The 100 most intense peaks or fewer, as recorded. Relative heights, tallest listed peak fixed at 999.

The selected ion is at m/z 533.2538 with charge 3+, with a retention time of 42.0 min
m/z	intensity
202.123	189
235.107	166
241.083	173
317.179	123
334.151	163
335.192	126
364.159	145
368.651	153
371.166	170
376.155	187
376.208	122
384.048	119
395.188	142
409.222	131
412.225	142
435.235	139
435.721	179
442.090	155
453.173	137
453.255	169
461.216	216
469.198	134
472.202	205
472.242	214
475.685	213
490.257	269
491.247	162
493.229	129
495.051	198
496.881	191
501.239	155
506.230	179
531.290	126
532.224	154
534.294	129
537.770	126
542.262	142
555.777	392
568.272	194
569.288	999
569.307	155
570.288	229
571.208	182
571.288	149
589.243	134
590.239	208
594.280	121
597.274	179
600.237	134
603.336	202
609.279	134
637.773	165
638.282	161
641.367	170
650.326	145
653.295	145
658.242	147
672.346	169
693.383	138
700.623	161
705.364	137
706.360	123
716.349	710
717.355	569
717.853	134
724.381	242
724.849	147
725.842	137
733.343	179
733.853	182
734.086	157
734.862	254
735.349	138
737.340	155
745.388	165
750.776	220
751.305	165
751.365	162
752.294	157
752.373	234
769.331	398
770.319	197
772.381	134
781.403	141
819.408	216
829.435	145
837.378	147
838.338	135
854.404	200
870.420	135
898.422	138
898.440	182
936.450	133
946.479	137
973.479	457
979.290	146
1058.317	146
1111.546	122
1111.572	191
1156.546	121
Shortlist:
#1 MDLQHGSLFFSTSK (confidence 0.90)
Molecular formula: C71H108N18O22S
Theoretical neutral mass: 1596.7606 Da
Mass error: -13.2 ppm
Explained intensity: 28%
Cleavages seen: 7 of 13
Cleavage: one end was not made by the enzyme
Peak labels: 317.18 (y3-H2O+), 335.19 (y3+), 376.16 (b7-H2O++), 506.23 (b9-H2O++), 555.78 (y10++), 569.29 (y5+), 570.29 (y5+ isotope), 571.29 (y5+ 2nd isotope), 716.35 (y6+), 717.36 (y6+ isotope), 724.85 (y13-H2O++), 733.85 (y13++), 751.31 (b7-H2O+), 752.29 (b7-NH3+), 769.33 (b7+), 829.44 (y7+), 973.48 (y9+)

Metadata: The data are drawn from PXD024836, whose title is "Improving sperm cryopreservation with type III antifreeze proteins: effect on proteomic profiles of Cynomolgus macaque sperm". Recorded for this sample: organism: Macaca fascicularis; material: sperm. Protease for the digest: trypsin. Instrument | timsTOF Pro.